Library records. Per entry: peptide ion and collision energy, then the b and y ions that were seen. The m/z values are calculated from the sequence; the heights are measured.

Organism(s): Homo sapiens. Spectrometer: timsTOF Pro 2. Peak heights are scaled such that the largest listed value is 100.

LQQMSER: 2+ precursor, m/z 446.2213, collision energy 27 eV
242.150 68 b2
304.162 22 y2
370.208 29 b3
391.194 63 y3
522.234 48 y4
588.281 39 b5
650.293 100 y5
717.324 50 b6
778.351 91 y6

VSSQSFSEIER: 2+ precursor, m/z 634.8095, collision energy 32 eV
274.140 22 b3
304.162 21 y2
402.198 3 b4
417.246 13 y3
489.230 33 b5
546.288 16 y4
633.320 83 y5
636.299 16 b6
780.389 74 y6
867.421 100 y7
995.479 17 y8
1082.511 34 y9
1094.500 6 b10
1169.543 27 y10

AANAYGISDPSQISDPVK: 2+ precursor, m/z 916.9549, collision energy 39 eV
246.181 89 y2
491.225 61 b5
658.377 48 y6
661.330 23 b7
970.520 100 y9
1172.579 67 y11
1342.685 43 y13
1587.729 43 b16
1686.797 10 b17
1690.828 34 y16

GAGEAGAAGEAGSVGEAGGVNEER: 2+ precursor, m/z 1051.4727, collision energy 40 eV
585.263 47 b8
642.284 98 b9
760.358 70 y7
771.327 18 b10
831.396 47 y8
842.364 68 b11
899.385 23 b12
1017.460 100 y10
1085.486 82 b14
1260.582 39 y13
1271.550 91 b16
1460.661 19 y15

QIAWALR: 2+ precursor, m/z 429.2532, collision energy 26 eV
242.150 11 b2
288.203 12 y2
359.240 35 y3
545.319 49 y4
616.357 100 y5
683.388 4 b6
729.441 24 y6

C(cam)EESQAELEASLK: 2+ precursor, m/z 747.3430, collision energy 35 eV
418.266 62 y4
547.309 95 y5
634.214 52 b5
660.393 100 y6
705.251 71 b6
988.531 26 y9
1147.457 35 b10
1204.606 12 y11

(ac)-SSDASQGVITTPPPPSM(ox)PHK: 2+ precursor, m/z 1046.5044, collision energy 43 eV
403.146 95 b4
774.326 65 b8
887.411 100 b9
1003.503 12 y9
1205.598 53 y11

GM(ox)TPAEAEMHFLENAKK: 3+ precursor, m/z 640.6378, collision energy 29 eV
205.064 40 b2
306.112 100 b3
659.335 36 y11^2+
702.414 36 y6
723.856 49 y12^2+
803.324 50 b8
807.901 90 y14^2+
849.483 35 y7
858.425 71 y15^2+
986.542 27 y8
1117.582 21 y9

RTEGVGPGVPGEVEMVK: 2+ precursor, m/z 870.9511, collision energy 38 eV
377.222 80 y3
605.333 81 y5
754.384 92 b8
853.453 100 b9
888.450 46 y8
1136.569 90 b12
1141.592 78 y11
1364.680 92 b14

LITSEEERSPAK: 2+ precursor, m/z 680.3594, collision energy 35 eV
558.336 55 y5
673.340 88 b6
687.378 79 y6
816.421 72 y7
945.464 62 y8
958.484 19 b8
1032.496 52 y9
1133.543 100 y10